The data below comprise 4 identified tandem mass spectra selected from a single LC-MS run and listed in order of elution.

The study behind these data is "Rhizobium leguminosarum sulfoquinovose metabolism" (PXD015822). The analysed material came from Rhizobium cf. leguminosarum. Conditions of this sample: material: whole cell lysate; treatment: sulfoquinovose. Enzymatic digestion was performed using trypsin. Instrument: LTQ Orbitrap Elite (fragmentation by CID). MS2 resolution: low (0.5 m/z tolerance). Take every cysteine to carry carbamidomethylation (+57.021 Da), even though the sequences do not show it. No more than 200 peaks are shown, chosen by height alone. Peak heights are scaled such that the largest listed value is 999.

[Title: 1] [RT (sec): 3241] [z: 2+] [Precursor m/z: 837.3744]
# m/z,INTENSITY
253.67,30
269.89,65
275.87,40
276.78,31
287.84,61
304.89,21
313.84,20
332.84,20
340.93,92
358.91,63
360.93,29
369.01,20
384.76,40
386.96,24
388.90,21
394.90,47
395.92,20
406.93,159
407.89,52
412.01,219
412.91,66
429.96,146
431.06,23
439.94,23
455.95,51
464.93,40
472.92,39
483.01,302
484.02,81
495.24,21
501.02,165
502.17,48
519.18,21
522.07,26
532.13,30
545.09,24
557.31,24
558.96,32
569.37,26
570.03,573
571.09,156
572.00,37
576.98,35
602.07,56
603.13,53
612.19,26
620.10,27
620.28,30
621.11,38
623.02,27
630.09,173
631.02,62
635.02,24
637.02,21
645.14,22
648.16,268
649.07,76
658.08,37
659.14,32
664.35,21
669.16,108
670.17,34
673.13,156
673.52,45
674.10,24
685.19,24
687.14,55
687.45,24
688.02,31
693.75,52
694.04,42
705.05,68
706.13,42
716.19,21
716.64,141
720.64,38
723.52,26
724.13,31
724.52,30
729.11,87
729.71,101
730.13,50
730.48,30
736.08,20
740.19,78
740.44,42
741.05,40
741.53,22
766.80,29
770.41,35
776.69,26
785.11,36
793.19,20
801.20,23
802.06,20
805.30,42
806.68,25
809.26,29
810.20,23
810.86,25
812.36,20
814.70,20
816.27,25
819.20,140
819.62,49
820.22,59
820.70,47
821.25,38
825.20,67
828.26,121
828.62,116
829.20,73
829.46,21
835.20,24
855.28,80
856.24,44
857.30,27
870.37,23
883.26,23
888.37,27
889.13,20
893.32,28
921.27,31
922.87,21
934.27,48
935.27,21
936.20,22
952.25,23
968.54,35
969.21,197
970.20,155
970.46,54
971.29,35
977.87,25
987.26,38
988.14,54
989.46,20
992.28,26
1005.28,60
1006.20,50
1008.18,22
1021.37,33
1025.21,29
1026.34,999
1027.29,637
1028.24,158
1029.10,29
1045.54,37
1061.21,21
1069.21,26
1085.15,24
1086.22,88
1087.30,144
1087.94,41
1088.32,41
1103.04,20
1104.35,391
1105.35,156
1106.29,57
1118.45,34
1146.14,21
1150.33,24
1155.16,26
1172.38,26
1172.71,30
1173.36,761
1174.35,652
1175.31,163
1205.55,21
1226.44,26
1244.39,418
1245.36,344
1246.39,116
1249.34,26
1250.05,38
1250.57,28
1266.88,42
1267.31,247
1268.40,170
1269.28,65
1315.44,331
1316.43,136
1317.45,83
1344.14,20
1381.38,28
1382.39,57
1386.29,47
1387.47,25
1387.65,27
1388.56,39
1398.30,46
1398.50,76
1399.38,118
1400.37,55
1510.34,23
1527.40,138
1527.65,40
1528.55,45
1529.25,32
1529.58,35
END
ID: SEAAAAFGNDAVYMEK
Estimated confidence: firm
Runners-up: none
Peaks accounted for: b3-H2O = 269.89, b4-H2O = 340.93, b4 = 358.91, y3 = 406.93, y3 13C = 407.89, b5-H2O = 412.01, b5-H2O 13C = 412.91, b5 = 429.96, b5 13C = 431.06, b6-H2O = 483.01, b6-H2O 13C = 484.02, b6 = 501.02, b6 13C = 502.17, y4 = 570.03, y4 13C = 571.09, a7 = 620.10, b7-H2O = 630.09, b7-H2O 13C = 631.02, b7 = 648.16, b7 13C = 649.07, y5 = 669.16, y5 13C = 670.17, b8-H2O = 687.14, b8 = 705.05, y14^2+ = 729.71, y6 = 740.19, b9-H2O = 801.20, b9 = 819.20, prec-H2O^2+ = 828.26, y7 = 855.28, y7 13C = 856.24, b10 = 934.27, b10 13C = 935.27, y8-NH3 = 952.25, y8 = 969.21, y8 13C = 970.20, b11-H2O = 987.26, b11 = 1005.28, y9 = 1026.34, y9 13C = 1027.29, b12-H2O = 1086.22, b12-NH3 = 1087.30, b12 = 1104.35, b12 13C = 1105.35, y10 = 1173.36, y10 13C = 1174.35, y11 = 1244.39, y11 13C = 1245.36, b13-H2O = 1249.34, b13 = 1267.31, b13 13C = 1268.40, y12 = 1315.44, y12 13C = 1316.43, b14-NH3 = 1381.38, b14 = 1398.50, b15 = 1527.40

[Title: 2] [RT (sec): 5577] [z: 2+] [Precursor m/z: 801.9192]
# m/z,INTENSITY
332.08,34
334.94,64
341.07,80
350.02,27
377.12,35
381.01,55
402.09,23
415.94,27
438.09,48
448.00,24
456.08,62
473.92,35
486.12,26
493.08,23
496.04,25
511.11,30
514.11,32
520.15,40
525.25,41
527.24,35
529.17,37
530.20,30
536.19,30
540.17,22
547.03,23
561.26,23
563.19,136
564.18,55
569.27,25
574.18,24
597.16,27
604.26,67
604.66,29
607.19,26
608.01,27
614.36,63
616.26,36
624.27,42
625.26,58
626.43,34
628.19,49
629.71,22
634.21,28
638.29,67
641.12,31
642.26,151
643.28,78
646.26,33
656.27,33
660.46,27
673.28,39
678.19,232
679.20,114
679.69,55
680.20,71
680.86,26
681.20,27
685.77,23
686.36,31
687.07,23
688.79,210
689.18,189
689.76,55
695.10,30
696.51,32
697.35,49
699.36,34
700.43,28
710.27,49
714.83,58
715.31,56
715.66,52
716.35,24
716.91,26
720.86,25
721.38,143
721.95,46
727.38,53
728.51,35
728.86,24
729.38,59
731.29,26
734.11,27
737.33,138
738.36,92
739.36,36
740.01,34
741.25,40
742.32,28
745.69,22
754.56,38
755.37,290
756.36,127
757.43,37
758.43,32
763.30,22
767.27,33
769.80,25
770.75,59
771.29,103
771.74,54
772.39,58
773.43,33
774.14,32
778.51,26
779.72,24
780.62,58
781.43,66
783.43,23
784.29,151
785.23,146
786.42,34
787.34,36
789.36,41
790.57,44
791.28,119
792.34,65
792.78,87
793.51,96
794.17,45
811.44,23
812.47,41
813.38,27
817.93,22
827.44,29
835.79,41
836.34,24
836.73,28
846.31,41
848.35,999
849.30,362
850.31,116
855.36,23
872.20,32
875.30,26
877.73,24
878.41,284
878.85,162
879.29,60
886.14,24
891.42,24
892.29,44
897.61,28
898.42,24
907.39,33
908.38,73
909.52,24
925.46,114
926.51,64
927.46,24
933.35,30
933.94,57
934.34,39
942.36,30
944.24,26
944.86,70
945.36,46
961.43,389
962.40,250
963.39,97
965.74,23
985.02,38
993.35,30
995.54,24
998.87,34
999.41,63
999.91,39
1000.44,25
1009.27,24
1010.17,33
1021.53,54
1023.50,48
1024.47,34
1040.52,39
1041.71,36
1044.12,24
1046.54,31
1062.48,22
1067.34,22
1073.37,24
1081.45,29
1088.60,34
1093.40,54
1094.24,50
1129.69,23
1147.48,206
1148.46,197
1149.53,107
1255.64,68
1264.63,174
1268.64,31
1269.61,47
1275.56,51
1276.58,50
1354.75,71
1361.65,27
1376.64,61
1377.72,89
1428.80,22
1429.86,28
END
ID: LITQWIGLDDICR
Estimated confidence: firm
Runners-up: none
Peaks accounted for: y4 = 563.19, y4 13C = 564.18, b5-H2O = 624.27, b5-NH3 = 625.26, b5 = 642.26, b5 13C = 643.28, y5 = 678.19, y5 13C = 679.20, y11^2+ = 688.79, b6-H2O = 737.33, b6 = 755.37, b6 13C = 756.36, y6 = 791.28, y6 13C = 792.34, prec-H2O^2+ = 792.78, b7 = 812.47, b7 13C = 813.38, y7 = 848.35, y7 13C = 849.30, b8 = 925.46, b8 13C = 926.51, y8 = 961.43, y8 13C = 962.40, b9-NH3 = 1023.50, b9-NH3 13C = 1024.47, b9 = 1040.52, y9 = 1147.48, b11 = 1268.64, y10 = 1275.56, y10 13C = 1276.58, y11 = 1376.64

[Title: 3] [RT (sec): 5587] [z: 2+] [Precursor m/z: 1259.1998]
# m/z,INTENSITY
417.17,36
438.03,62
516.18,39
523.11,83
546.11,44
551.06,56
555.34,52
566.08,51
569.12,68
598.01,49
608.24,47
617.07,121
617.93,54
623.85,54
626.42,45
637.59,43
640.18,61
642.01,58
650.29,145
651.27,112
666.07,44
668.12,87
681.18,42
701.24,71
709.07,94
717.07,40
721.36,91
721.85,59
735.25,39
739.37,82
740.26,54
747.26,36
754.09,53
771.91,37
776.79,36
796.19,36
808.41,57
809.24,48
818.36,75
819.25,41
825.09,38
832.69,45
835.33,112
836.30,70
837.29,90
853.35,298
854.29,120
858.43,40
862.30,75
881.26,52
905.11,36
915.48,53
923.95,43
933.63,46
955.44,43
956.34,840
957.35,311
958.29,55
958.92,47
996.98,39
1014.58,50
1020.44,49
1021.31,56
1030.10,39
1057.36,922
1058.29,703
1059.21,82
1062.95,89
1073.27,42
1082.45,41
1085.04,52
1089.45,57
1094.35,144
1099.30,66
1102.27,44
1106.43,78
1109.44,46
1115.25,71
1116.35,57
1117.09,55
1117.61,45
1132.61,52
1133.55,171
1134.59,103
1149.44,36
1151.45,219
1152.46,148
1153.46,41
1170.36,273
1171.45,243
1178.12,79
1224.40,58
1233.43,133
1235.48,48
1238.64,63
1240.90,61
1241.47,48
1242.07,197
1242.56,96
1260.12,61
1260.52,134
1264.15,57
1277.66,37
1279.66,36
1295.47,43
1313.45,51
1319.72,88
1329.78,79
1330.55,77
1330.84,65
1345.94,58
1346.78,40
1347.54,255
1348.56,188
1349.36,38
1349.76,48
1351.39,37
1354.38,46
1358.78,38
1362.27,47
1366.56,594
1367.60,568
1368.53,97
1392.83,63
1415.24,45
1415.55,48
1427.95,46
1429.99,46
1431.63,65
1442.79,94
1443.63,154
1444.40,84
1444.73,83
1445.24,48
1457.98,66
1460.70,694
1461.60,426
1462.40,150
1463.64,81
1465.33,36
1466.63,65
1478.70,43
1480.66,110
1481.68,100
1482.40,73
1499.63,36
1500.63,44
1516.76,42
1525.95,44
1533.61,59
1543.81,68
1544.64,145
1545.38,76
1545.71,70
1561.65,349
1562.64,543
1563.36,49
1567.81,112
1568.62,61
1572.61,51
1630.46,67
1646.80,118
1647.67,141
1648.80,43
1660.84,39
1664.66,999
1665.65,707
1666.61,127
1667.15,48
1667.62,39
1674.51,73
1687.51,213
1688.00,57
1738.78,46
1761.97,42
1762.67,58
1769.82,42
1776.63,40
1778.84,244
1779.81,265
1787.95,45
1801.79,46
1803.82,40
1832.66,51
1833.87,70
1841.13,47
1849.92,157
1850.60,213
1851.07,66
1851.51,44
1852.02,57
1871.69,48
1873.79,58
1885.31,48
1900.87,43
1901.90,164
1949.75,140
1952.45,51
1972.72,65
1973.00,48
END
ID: ALVATLVANPSNPVLTPEIAEQAAK
Estimated confidence: good
Runners-up: none
Peaks accounted for: y4 = 417.17, b5-H2O = 438.03, y5 = 546.11, b6 = 569.12, y6 = 617.07, y6 13C = 617.93, b7-H2O = 650.29, b7 = 668.12, b8-H2O = 721.36, b8 = 739.37, b9-H2O = 835.33, b9 = 853.35, b9 13C = 854.29, y9 = 956.34, y9 13C = 957.35, b11-NH3 = 1020.44, y10 = 1057.36, y10 13C = 1058.29, b12-H2O = 1133.55, b12-H2O 13C = 1134.59, b12 = 1151.45, y11 = 1170.36, y11 13C = 1171.45, b14 = 1347.54, y13 = 1366.56, y13 13C = 1367.60, b15-NH3 = 1443.63, b15 = 1460.70, b15 13C = 1461.60, y14 = 1480.66, y14 13C = 1481.68, b16-NH3 = 1544.64, b16 = 1561.65, y16-NH3 = 1647.67, y16-NH3 13C = 1648.80, y16 = 1664.66, y16 13C = 1665.65, b18-H2O = 1769.82, y17 = 1778.84, y17 13C = 1779.81, y18 = 1849.92, b19 = 1900.87

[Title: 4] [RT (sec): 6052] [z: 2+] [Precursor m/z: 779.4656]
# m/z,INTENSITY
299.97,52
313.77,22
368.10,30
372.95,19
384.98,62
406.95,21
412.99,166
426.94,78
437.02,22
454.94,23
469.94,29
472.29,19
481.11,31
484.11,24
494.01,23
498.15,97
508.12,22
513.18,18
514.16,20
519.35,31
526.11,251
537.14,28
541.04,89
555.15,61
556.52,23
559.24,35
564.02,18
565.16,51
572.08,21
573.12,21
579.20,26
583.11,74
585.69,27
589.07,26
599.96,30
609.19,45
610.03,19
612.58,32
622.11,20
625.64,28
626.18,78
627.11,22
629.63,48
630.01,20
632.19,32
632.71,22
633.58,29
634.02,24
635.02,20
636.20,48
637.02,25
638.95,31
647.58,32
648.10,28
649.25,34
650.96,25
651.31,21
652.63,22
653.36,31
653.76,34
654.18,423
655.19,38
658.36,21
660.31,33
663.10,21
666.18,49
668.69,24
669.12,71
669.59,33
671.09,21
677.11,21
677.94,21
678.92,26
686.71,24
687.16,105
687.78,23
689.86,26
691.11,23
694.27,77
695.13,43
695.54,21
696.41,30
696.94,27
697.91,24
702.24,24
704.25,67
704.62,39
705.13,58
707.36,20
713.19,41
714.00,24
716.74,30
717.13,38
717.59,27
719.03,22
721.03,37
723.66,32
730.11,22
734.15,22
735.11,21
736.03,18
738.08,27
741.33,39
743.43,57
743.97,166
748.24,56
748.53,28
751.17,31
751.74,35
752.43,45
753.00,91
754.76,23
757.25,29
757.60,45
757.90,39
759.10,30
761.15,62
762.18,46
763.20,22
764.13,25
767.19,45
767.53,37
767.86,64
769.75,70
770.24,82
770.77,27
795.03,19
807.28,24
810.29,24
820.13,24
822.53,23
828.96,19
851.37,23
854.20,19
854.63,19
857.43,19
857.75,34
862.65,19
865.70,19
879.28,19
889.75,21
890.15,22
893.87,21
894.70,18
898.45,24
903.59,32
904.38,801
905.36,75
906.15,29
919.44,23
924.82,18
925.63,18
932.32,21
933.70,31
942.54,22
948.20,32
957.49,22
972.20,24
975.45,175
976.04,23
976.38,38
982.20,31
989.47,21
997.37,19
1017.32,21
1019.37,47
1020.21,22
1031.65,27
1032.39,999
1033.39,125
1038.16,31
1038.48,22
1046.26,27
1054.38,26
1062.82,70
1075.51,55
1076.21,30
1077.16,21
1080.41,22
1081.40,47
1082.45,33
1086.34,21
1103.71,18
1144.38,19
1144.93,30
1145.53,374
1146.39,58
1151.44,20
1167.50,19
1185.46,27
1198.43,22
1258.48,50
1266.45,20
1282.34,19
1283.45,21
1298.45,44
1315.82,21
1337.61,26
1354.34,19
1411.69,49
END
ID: VAEIIGAPFTSVLLK
Estimated confidence: firm
Runners-up: none
Peaks accounted for: b3 = 299.97, b4 = 412.99, a5 = 498.15, b5-H2O = 508.12, b5 = 526.11, y5-H2O = 541.04, a6 = 555.15, y5 = 559.24, b6-H2O = 565.16, b6 = 583.11, b7-H2O = 636.20, b7-H2O 13C = 637.02, b7 = 654.18, b7 13C = 655.19, y6 = 660.31, b8 = 751.17, prec-H2O^2+ = 770.24, y7 = 807.28, y8 = 904.38, y8 13C = 905.36, y9 = 975.45, y10 = 1032.39, y10 13C = 1033.39, b11 = 1086.34, y11 = 1145.53, y11 13C = 1146.39, b12-H2O = 1167.50, b12 = 1185.46, b13 = 1298.45, b14 = 1411.69